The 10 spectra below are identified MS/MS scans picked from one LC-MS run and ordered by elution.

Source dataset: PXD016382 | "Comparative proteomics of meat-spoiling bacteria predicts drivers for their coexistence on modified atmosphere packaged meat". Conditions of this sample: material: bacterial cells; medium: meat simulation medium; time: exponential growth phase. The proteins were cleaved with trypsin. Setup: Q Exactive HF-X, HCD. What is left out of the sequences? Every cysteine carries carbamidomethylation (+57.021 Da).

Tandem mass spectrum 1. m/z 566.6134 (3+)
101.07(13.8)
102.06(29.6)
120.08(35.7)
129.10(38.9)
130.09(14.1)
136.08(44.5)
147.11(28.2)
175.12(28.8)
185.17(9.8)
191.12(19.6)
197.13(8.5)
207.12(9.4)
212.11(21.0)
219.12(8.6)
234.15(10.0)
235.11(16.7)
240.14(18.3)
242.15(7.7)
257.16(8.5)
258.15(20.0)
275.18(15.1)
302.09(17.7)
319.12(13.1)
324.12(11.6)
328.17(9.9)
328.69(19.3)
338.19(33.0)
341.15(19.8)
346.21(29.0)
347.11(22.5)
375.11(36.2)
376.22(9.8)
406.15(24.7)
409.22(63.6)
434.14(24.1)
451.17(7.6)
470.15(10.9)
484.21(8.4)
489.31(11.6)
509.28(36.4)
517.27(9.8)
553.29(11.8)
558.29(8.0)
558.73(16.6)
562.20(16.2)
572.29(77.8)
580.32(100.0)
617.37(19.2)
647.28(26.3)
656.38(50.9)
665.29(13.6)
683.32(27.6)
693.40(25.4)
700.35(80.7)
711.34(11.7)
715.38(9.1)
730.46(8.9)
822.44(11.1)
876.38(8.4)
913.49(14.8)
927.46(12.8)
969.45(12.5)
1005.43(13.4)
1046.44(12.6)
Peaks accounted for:
ion	m/z
y1+ +K	147.11
y2+ +Q	275.18
y3+ +A	346.21
y4+ +Y	509.28
y5+ +A	580.32
y6+ +I	693.40
y7+ +E	822.44
y9++ +PN	517.27
b2+ +EK	258.15
b5+ +EDY	665.29
b7+ +PN	876.38
b8+ +E	1005.43
y1-H2O+	129.10
y1-NH3+	130.09
y2-H2O+	257.16
b2-H2O+	240.14
b4-H2O+	484.21
b5-H2O+	647.28
a1+	102.06
PNE internal	341.15
immonium Q	101.07
immonium Y	136.08
First choice: EKEDYPNEIAYAQK
Match confidence: 99%
Precursor mass error: +14.1 ppm | Explained intensity: 38% | Bond coverage: 9 of 13 | Protein: ABC transporter permease subunit (RAK27_10385, A0AAW9JQU6) | Protein's organism: Carnobacterium maltaromaticum | Order not fixed by the main ion series: E1-K2, E3-Y5, P6-N7

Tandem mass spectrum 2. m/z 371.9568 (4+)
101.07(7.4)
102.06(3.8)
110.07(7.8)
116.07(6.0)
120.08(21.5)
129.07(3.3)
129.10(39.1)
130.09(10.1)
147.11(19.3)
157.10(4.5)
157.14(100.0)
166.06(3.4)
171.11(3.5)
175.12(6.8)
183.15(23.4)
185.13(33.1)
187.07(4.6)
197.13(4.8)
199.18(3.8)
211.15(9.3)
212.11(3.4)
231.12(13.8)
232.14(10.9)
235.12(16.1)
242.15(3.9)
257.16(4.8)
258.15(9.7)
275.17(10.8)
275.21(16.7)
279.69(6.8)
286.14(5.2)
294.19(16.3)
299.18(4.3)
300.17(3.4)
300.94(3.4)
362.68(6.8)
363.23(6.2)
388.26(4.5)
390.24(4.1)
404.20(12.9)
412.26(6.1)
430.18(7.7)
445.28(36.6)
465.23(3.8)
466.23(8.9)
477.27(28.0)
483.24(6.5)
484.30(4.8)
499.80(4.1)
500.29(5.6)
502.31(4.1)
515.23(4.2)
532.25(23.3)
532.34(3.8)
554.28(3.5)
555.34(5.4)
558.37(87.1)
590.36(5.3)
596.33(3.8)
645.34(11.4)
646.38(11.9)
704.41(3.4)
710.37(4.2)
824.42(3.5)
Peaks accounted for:
ion	m/z
y1+ +K	147.11
y2+ +K	275.21
y3+ +D	390.24
y4+ +S	477.27
y5+ +L	590.36
y6+ +N	704.41
b5+	554.28
y1-H2O+	129.10
y1-NH3+	130.09
immonium H	110.07
immonium F	120.08
First choice: APHFTLNNLSDKK
Match confidence: 99%
Precursor mass error: +13.3 ppm | Explained intensity: 21% | Bond coverage: 7 of 12 | Protein: Thiol peroxidase (tpx, A0AAW9K8T2) | Protein's organism: Carnobacterium maltaromaticum | Order not fixed by the main ion series: A1-T5, L6-N7

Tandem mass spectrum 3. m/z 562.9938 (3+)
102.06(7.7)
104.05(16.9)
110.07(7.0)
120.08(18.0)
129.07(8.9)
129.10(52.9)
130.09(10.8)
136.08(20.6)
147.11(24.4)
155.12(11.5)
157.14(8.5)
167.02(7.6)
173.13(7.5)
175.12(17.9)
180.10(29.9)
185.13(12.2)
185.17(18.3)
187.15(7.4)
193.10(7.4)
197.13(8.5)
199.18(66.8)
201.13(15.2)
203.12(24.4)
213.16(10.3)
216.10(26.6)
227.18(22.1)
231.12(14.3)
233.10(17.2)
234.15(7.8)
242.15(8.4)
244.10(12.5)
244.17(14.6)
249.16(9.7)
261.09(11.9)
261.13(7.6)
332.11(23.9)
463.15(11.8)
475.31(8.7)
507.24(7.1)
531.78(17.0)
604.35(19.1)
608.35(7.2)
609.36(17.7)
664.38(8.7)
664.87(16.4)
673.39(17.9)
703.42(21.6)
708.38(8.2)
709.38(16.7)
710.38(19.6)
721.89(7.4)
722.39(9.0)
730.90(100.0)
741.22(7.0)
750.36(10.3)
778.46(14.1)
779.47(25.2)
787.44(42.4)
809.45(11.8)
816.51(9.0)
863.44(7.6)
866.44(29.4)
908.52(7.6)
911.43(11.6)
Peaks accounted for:
ion	m/z
y1+ +R	175.12
y4+ +TAK	475.31
y5+ +E	604.35
y6+ +V	703.42
y7+ +I	816.51
y11++	609.36
y12++ +Q	673.39
y13++ +D	730.90
y14++ +L	787.44
b2+ +IL	227.18
y12-H2O++	664.38
y12-NH3++	664.87
y13-H2O++	721.89
y13-NH3++	722.39
a2+	199.18
immonium E	102.06
First choice: ILDQSADKIVETAKR
Match confidence: 99%
Precursor mass error: +16.8 ppm | Explained intensity: 36% | Bond coverage: 9 of 14 | Order not fixed by the main ion series: S5-K8, T12-K14

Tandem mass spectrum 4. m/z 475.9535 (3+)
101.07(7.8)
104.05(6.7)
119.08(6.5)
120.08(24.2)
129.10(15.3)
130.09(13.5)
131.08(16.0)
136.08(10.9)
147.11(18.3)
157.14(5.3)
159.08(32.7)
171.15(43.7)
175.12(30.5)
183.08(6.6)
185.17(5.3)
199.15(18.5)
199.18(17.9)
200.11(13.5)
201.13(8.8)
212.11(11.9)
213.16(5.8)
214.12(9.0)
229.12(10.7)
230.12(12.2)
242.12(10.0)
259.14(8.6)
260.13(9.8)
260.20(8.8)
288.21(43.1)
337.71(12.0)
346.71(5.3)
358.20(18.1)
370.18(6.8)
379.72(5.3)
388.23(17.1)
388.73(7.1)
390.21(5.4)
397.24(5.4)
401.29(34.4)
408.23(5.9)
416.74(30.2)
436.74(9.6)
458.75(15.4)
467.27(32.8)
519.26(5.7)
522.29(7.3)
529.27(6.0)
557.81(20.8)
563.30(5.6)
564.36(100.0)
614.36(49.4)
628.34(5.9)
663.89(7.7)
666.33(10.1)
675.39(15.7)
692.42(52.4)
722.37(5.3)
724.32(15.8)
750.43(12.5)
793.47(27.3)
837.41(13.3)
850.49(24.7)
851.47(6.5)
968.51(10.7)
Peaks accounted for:
ion	m/z
y1+ +K	147.11
y2+ +L	260.20
y10++	522.29
y11++ +A	557.81
y12++ +L	614.36
y13++ +V	663.89
b2+ +VV	199.15
y1-H2O+	129.10
y1-NH3+	130.09
a2+	171.15
immonium M	104.05
First choice: VVLASGRPTPGMLK
Match confidence: 90%
Precursor mass error: +14.9 ppm | Explained intensity: 20% | Bond coverage: 6 of 13 | Protein: Cof-type HAD-IIB family hydrolase (RAK27_00215, A0AAW9K410) | Protein's organism: Carnobacterium maltaromaticum | Order not fixed by the main ion series: S5-M12

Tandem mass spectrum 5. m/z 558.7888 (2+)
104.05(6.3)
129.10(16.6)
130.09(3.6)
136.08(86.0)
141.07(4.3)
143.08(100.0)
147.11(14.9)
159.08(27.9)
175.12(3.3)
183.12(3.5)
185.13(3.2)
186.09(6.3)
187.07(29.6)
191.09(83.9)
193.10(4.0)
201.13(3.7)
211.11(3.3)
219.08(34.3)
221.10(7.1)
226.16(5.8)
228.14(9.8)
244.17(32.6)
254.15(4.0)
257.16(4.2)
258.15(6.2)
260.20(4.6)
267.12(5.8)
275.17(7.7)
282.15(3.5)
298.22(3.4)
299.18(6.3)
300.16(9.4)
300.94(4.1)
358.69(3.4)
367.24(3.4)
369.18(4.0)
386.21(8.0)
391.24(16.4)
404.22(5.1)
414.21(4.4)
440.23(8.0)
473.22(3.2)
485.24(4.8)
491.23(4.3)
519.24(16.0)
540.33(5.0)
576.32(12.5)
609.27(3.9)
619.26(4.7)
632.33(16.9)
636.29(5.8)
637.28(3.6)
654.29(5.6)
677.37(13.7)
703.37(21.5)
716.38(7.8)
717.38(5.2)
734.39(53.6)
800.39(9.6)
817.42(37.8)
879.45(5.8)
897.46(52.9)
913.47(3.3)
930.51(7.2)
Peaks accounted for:
ion	m/z
y1+ +K	147.11
y2+ +Q	275.17
y3+ +E	404.22
y4+ +D	519.24
y5+ +L	632.33
y6+ +A	703.37
y7+ +N	817.42
y8+ +L	930.51
b2+ +DA	187.07
b3+ +L	300.16
b4+ +N	414.21
b5+ +A	485.24
y1-H2O+	129.10
y1-NH3+	130.09
y2-H2O+	257.16
y2-NH3+	258.15
y3-H2O+	386.21
y7-NH3+	800.39
y8-NH3+	913.47
b3-H2O+	282.15
a2+	159.08
ALN internal	299.18
First choice: DALNALDEQK
Match confidence: 99%
Precursor mass error: +15.4 ppm | Explained intensity: 29% | Bond coverage: 8 of 9 | Protein: 3D domain-containing protein (RAK27_02780, A0AAW9JVB1) | Protein's organism: Carnobacterium maltaromaticum | Order not fixed by the main ion series: D1-A2

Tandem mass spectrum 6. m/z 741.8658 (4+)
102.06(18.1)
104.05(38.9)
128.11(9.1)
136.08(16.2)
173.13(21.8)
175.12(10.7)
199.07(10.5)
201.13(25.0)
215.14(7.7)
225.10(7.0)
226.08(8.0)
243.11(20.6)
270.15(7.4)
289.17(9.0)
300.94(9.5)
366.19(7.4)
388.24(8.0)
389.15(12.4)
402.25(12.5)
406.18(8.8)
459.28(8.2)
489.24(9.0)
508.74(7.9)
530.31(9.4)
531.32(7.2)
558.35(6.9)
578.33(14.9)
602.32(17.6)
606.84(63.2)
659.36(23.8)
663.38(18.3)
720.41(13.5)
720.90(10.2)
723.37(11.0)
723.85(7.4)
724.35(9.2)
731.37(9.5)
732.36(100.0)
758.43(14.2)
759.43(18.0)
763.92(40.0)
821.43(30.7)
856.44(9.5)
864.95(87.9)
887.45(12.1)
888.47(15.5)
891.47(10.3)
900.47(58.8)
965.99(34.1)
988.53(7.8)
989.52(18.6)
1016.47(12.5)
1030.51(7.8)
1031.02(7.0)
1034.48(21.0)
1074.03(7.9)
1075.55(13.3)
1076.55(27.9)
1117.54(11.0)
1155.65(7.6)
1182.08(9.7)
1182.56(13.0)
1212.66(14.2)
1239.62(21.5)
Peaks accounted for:
ion	m/z
y5+	558.35
y10+	1155.65
y10++	578.33
y11+ +G	1212.66
y11++	606.84
y12++ +I	663.38
y14++ +SN	763.92
y15++ +D	821.43
y16++ +S	864.95
y17++ +A	900.47
y18++ +M	965.99
y19++ +E	1030.51
y20++ +S	1074.03
y21++ +S	1117.54
y22++ +E	1182.08
b2+ +VT	201.13
b5+ +SSN	489.24
b6+ +I	602.32
b7+ +E	731.37
b10+ +SSE	1034.48
y16-NH3++	856.44
y17-H2O++	891.47
b3-H2O+	270.15
b10-H2O+	1016.47
a2+	173.13
SH internal	225.10
immonium E	102.06
immonium M	104.05
immonium Y	136.08
First choice: VTSSNIESSEMASDSNIGPYSHLRPASK
Match confidence: 99%
Precursor mass error: +13.8 ppm | Explained intensity: 55% | Bond coverage: 15 of 27 | Protein: Bifunctional protein GlmU (glmU, A0AAW9JRB1) | Protein's organism: Carnobacterium maltaromaticum | Order not fixed by the main ion series: V1-T2, S3-N5, S15-N16, P19-L23, R24-K28

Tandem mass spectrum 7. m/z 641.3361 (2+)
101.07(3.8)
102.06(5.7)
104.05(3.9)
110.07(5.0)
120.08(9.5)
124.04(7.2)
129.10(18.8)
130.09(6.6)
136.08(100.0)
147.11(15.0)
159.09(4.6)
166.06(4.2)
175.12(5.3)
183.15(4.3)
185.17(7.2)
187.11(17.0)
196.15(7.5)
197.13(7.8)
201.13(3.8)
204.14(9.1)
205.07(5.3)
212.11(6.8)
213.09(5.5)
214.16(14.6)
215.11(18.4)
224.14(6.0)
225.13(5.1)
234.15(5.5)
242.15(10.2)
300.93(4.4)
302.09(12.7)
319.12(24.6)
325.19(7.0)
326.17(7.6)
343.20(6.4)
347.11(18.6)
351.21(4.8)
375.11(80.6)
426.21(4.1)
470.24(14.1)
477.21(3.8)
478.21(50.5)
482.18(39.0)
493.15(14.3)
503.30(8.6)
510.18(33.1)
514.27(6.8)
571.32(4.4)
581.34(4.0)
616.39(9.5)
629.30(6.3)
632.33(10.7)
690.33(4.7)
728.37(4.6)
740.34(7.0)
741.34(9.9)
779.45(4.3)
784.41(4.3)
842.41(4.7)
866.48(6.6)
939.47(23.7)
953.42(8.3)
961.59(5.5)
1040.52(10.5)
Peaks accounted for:
ion	m/z
y1+ +K	147.11
y2+ +G	204.14
y3+ +F	351.21
y4+ +Y	514.27
y5+ +D	629.30
y6+ +V	728.37
y7+ +N	842.41
y8+ +P	939.47
y8++	470.24
y9+ +T	1040.52
b2+ +QL	242.15
b3+ +T	343.20
y1-H2O+	129.10
y1-NH3+	130.09
y2-NH3+	187.11
b2-H2O+	224.14
b2-NH3+	225.13
b3-H2O+	325.19
b3-NH3+	326.17
a1+	101.07
a2+	214.16
parent-H2O++	632.33
PNVD internal	426.21
immonium F	120.08
immonium Y	136.08
First choice: QLTPNVDYFGK
Match confidence: 99%
Precursor mass error: +13.7 ppm | Explained intensity: 41% | Bond coverage: 9 of 10 | Protein: LTA synthase family protein (RAK27_07395, A0AAW9K457) | Protein's organism: Carnobacterium maltaromaticum | Order not fixed by the main ion series: Q1-L2

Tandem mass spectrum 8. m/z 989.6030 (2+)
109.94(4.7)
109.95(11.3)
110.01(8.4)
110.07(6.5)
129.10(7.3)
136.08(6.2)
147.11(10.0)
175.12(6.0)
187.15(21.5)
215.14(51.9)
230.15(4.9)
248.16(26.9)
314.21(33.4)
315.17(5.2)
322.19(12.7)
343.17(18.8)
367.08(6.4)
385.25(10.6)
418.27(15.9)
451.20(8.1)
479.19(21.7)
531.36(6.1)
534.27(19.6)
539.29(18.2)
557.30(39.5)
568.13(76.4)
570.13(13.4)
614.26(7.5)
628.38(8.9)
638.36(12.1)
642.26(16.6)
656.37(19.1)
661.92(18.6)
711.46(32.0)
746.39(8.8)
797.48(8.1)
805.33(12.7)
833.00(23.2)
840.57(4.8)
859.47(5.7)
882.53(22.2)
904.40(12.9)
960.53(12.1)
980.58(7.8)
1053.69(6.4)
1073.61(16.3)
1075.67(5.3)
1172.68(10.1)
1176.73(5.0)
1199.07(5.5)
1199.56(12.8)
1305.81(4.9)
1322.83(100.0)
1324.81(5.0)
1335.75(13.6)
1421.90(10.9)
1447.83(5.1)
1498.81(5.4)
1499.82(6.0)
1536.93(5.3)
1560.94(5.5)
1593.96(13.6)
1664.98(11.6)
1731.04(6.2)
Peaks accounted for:
ion	m/z
y1+ +K	147.11
y2+ +T	248.16
y4+ +GI	418.27
y5+ +L	531.36
y8+ +PVL	840.57
y10+ +GR	1053.69
y13+ +PAT	1322.83
y13++	661.92
y14+ +V	1421.90
y14++	711.46
y15+ +D	1536.93
y16+ +G	1593.96
y16++	797.48
y17+ +A	1664.98
y17++	833.00
y18++ +V	882.53
b2+ +TL	215.14
b3+ +V	314.21
b4+ +A	385.25
b6+ +GD	557.30
b7+ +V	656.37
b16+	1560.94
b18+ +GI	1731.04
y1-H2O+	129.10
y2-H2O+	230.15
y13-NH3+	1305.81
b6-H2O+	539.29
b7-H2O+	638.36
a2+	187.15
a7+	628.38
VAGD internal	343.17
First choice: TLVAGDVPATGRPVLLGITK
Match confidence: 99%
Precursor mass error: +14.7 ppm | Explained intensity: 60% | Bond coverage: 12 of 19 | Protein: DNA-directed RNA polymerase subunit beta' (rpoC, A0AAW9JXY1) | Protein's organism: Carnobacterium maltaromaticum | Order not fixed by the main ion series: T1-L2, P8-T10, G11-R12, P13-L15, G17-I18

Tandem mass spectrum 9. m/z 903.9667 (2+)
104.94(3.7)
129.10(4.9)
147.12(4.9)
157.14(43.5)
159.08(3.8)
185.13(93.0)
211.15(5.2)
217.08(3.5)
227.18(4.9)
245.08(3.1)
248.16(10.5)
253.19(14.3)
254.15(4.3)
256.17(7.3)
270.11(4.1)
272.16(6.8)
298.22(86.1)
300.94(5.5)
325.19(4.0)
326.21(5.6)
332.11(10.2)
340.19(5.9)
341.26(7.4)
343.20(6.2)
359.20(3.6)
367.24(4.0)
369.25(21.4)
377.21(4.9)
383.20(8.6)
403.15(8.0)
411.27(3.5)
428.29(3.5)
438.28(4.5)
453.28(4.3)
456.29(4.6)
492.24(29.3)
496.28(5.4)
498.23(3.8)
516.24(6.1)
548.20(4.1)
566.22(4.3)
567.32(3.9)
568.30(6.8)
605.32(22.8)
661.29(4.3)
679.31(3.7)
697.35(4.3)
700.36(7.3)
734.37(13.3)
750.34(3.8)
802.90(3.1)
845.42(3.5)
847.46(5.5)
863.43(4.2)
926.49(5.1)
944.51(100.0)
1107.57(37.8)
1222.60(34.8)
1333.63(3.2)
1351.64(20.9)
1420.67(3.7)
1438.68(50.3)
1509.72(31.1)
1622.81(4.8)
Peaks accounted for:
ion	m/z
y1+ +K	147.12
y2+ +T	248.16
y3+ +E	377.21
y4+ +D	492.24
y5+ +I	605.32
y6+ +E	734.37
y7+ +L	847.46
y8+ +P	944.51
y9+ +Y	1107.57
y10+ +D	1222.60
y11+ +E	1351.64
y12+ +S	1438.68
y13+ +A	1509.72
y14+ +L	1622.81
b2+ +AL	185.13
b3+ +L	298.22
b4+ +A	369.25
b5+ +S	456.29
b7+ +ED	700.36
b8+ +Y	863.43
y1-H2O+	129.10
y3-H2O+	359.20
y8-H2O+	926.49
y11-H2O+	1333.63
y12-H2O+	1420.67
y14-H2O++	802.90
b5-H2O+	438.28
b6-H2O+	567.32
b8-H2O+	845.42
a2+	157.14
a4+	341.26
a5+	428.29
AS internal	159.08
PL internal	211.15
SE internal	217.08
LL internal	227.18
ED internal	245.08
LAS-H2O internal	254.15
LAS internal	272.16
SED internal	332.11
PLE internal	340.19
ASED internal	403.15
PLEI internal	453.28
PLEID internal	568.30
PLEIDE internal	697.35
First choice: ALLASEDYPLEIDETK
Match confidence: 99%
Precursor mass error: +14.0 ppm | Explained intensity: 88% | Bond coverage: 14 of 15 | Protein: Glycoside hydrolase family 1 protein (RAK27_07755, A0AAW9JTG2) | Protein's organism: Carnobacterium maltaromaticum | Order not fixed by the main ion series: A1-L2

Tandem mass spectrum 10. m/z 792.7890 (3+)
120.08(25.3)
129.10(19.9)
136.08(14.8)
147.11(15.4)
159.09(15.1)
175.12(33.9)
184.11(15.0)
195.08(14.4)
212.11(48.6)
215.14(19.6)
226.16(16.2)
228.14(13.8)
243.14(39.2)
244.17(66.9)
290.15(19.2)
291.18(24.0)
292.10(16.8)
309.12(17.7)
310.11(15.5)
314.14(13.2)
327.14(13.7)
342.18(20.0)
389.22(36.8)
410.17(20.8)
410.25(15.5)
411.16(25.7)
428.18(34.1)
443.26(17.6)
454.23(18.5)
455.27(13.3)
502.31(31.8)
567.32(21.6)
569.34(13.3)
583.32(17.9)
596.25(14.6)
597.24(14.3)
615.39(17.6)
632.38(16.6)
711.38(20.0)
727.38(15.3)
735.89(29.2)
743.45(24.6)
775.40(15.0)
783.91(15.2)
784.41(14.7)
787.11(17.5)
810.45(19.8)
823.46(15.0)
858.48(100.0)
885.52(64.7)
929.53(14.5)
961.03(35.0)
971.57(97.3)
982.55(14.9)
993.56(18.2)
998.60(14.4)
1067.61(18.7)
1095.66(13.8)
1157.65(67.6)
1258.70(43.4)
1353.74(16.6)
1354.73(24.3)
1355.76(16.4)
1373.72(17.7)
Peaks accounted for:
ion	m/z
y1+ +K	147.11
y2+ +P	244.17
y6+	632.38
y9+ +NHV	982.55
y10+ +I	1095.66
b15++	823.46
b17++ +VL	929.53
b19++ +GA	993.56
y1-H2O+	129.10
y2-H2O+	226.16
b11-NH3++	583.32
parent-NH3+++	787.11
immonium F	120.08
First choice: IGIDRPFPGQTVINHVLGAFPK
Match confidence: 90%
Precursor mass error: +14.2 ppm | Explained intensity: 17% | Bond coverage: 8 of 21 | Protein: Peptidyl-tRNA hydrolase (pth, A0AAW9JTC1) | Protein's organism: Carnobacterium maltaromaticum | Order not fixed by the main ion series: I1-V12, N14-H15, G18-A19
Apparently also in the isolation window: NPDTWIDQIIVDR, 2+, precursor 792.92. Ions: y1+ 175.12, b2+ 212.11, y2+ 290.15, b3+ 327.14, y3+ 389.22, b4+ 428.18, y4+ 502.31, y5+ 615.39, y6+ 743.45, y7+ 858.48, y8+ 971.57, y9+ 1157.65, y10+ 1258.70, y11+ 1373.72